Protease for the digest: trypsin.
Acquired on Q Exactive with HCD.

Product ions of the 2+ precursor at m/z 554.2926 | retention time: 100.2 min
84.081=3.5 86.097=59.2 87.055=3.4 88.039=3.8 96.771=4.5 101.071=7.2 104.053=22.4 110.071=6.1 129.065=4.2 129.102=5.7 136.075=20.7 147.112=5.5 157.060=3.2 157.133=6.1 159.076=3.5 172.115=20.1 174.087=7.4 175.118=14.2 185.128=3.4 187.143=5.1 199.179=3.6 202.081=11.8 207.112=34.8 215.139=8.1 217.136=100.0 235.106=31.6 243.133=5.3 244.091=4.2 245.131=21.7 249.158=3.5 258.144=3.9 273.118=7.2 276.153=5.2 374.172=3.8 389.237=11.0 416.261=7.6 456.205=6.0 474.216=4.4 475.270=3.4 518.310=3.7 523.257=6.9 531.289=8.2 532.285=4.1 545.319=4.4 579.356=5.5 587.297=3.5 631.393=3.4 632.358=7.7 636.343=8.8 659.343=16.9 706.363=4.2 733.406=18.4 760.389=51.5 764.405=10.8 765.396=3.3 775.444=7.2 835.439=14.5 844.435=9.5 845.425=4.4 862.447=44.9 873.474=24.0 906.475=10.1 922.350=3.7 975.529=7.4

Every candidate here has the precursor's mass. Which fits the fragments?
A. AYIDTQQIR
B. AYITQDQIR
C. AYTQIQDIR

B - AYITQDQIR.

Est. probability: 0.95
Peak identities: imm(L/I) 86.097 | imm(D) 88.039 | imm(Q) 101.071 | imm(Y) 136.075 | y1 175.118 | a2 207.112 | b2 235.106 | y3 416.261 | y4 531.289 | y5 659.343 | y6 760.389 | y7 873.474
Another precursor seems to contribute: MIETSGVIEK/2 at m/z 553.79, with y1 147.112 | b2 245.131 | y2 276.153 | b3 374.172 | y3 389.237 | y6 632.358 | y7 733.406 | y8 862.447 | y9 975.529